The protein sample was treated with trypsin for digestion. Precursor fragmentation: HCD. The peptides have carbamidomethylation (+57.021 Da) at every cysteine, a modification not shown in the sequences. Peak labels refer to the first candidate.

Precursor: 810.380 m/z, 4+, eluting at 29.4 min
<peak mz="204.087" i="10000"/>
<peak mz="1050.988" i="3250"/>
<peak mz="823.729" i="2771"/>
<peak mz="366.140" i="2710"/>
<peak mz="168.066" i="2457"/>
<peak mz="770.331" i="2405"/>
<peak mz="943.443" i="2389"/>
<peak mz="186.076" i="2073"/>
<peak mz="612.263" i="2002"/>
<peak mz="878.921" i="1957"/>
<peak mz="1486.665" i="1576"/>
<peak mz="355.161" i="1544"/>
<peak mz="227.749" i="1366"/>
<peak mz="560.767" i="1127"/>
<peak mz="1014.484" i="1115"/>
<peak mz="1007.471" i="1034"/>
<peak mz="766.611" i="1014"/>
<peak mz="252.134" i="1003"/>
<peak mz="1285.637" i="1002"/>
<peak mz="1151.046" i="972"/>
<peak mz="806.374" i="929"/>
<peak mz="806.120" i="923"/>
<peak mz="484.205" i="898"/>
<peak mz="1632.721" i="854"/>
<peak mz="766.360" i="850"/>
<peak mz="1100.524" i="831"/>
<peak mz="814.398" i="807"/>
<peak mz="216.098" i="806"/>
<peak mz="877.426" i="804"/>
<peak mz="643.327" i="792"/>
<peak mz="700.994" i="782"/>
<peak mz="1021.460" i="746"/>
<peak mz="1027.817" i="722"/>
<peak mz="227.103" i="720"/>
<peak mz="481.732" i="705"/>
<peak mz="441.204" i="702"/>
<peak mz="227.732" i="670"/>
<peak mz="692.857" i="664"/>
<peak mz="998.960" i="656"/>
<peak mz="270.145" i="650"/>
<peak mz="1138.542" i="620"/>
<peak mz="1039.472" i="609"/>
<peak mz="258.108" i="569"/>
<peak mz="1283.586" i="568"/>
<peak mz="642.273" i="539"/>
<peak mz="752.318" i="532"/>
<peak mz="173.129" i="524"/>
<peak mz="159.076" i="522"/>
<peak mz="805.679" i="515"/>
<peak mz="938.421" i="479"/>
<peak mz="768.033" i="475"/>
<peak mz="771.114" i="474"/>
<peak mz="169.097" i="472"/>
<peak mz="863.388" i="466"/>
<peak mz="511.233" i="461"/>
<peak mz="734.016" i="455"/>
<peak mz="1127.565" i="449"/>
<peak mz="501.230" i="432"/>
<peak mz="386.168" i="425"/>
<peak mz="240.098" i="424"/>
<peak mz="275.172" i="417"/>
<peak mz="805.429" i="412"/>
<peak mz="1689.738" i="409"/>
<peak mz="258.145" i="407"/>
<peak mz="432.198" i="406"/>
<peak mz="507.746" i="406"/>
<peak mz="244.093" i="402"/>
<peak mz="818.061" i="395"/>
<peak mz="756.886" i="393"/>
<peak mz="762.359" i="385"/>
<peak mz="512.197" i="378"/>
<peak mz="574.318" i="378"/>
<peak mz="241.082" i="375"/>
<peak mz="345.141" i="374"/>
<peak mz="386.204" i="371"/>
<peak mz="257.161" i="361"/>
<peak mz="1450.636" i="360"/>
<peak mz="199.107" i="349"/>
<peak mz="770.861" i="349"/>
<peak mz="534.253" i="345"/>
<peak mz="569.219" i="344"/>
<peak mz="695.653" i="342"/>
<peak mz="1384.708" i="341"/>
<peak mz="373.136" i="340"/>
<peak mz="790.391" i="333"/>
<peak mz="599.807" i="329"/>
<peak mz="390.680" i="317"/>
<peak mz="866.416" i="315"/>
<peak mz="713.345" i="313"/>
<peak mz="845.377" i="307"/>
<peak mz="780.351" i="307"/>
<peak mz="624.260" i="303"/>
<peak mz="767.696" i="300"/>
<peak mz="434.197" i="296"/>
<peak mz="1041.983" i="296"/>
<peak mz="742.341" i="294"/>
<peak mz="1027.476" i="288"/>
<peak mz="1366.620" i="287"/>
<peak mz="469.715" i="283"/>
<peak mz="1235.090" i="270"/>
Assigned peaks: y2 +QK at 275.172, y5 +GLE at 574.318, y7 +SE at 790.391, y8 +S at 877.426, y9 +H at 1014.484, y9(2+) at 507.746, y10 +I at 1127.565, y11(2+) +A at 599.807, y12 +S at 1285.637, y12(2+) at 643.327, y13 +V at 1384.708, y13(2+) at 692.857, y14(2+) +Q at 756.886, y15(2+) +D at 814.398, y16(2+) +E at 878.921, y17(2+) +E at 943.443, y18(2+) +Q at 1007.471, y19(2+) +S at 1050.988, y19(3+) at 700.994, y20(2+) +V at 1100.524, y20(3+) at 734.016, y21(2+) +T at 1151.046, y21(3+) at 767.696, y23(2+) +PA at 1235.090, y23(3+) at 823.729, y24(3+) +Q at 866.416, y28(3+) at 1027.476, y28(4+) at 770.861, b2 +SA at 159.076, b6 at 642.273, b7 +Q at 770.331, b9 +PA at 938.421, b10 +T at 1039.472, b11 +V at 1138.542, y2-18 at 257.161, y2-17 at 258.145, y3-18 at 386.204, y18-17(2+) at 998.960, y19-18(2+) at 1041.983, b6-18 at 624.260, b7-18 at 752.318, b10-18 at 1021.460, a7 at 742.341, precursor-17(4+) at 806.120, int. PAT-18 at 252.134, int. PAT at 270.145, int. SQE at 345.141, int. PEQ at 355.161, int. EDQ at 373.136, int. QEQ at 386.168, int. PEQE at 484.205, int. PEQEQ at 612.263, y21(3+) M+1 at 768.033, y28(4+) M+1 at 771.114, precursor-17(4+) M+1 at 806.374, y28(3+) M+1 at 1027.817
Sequences that fit:
- SAPEQEQPATVSQEEDQVSAIHSSEGLEQK (confidence 99%)
Mods: none
Chemical formula: C133H212N38O56
Backbone bonds with an ion: 20 of 29
Precursor neutral mass: 3237.491 Da